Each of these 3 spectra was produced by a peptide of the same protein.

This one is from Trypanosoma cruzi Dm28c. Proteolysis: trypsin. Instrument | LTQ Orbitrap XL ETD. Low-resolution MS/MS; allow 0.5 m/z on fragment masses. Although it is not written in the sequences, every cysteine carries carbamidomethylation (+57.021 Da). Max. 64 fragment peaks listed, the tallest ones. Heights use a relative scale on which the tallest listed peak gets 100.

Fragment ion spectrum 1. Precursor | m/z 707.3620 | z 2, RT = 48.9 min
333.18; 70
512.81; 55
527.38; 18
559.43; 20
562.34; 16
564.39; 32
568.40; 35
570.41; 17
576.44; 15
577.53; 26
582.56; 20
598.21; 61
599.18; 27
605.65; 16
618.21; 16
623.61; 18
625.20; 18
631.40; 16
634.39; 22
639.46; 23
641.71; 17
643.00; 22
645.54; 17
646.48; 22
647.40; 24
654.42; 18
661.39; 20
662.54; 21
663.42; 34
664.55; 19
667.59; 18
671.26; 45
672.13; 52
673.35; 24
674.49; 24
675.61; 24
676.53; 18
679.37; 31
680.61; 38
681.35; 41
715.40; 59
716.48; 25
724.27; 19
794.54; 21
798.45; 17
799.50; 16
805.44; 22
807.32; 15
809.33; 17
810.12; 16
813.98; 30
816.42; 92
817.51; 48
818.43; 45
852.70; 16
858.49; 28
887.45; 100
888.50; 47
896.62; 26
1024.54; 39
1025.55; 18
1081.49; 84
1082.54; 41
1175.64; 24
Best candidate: FLEHATPLGDWK 99%
Interpreted peaks: y8 (887.45), y7 (816.42), b10 (1081.49), y2 (333.18), b5 (598.21), y6 (715.40), y9(2+) (512.81), y7+i (817.51), y8+i (888.50), b6-H2O (681.35), b10+i (1082.54), y9 (1024.54), b5+i (599.18), y10(2+) (577.53), y6+i (716.48), y9+i (1025.55), b4 (527.38), y7-H2O (798.45), y5 (618.21)

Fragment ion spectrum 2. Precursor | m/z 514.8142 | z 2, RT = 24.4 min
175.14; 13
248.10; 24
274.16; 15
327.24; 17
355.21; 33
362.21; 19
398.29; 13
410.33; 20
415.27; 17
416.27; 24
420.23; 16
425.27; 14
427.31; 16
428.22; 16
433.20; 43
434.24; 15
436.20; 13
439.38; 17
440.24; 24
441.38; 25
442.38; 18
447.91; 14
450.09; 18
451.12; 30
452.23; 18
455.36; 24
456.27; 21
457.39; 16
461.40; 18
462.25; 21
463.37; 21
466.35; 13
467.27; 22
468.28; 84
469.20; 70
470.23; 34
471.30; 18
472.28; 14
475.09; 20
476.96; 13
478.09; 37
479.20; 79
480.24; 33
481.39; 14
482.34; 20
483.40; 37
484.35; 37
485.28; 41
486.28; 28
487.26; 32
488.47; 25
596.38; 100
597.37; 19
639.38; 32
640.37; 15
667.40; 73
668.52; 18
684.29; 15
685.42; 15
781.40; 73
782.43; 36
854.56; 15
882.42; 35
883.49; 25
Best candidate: RVVLQANTK 99%
Interpreted peaks: b5 (596.38), b4 (468.28), b6 (667.40), b7 (781.40), y4 (433.20), b7+i (782.43), b8 (882.42), b3 (355.21), y2 (248.10), y3 (362.21), b5+i (597.37), b6+i (668.52), a3 (327.24), y4+i (434.24)

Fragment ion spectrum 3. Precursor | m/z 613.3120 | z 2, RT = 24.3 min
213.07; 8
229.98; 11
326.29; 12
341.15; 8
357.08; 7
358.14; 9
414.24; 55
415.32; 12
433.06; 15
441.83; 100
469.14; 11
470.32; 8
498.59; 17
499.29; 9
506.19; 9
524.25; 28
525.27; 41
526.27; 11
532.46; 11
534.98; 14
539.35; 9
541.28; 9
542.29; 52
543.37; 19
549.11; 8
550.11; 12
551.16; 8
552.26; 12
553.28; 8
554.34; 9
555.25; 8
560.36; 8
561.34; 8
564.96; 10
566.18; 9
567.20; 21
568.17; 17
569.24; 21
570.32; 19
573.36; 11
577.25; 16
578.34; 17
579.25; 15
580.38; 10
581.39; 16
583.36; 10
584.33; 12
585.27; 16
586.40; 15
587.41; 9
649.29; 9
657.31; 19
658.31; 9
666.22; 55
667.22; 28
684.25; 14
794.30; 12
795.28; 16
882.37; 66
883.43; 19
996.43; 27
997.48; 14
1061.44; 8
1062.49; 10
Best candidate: QTNPQDQPAVK 99%
Interpreted peaks: y8(2+) (441.83), y8 (882.37), b6-H2O (666.22), y4 (414.24), y5 (542.29), y5-NH3 (525.27), y9 (996.43), b5 (569.24), y6 (657.31), y5+i (543.37), y8+i (883.43), b7-NH3 (795.28), y9+i (997.48), b6 (684.25), b5-NH3 (552.26), y4+i (415.32), b7-H2O (794.30), b2 (229.98), y5-NH3+i (526.27), b10-NH3 (1062.49), y6+i (658.31), b10-H2O (1061.44), b2-NH3 (213.07), y10(2+) (549.11)

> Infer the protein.
Putative dynein heavy chain (TCDM_03949, V5BME7).

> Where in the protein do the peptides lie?
QTNPQDQPAVK (69-79), RVVLQANTK (183-191), FLEHATPLGDWK (282-293).

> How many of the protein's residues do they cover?
Together they cover 32 out of 441 residues (7%).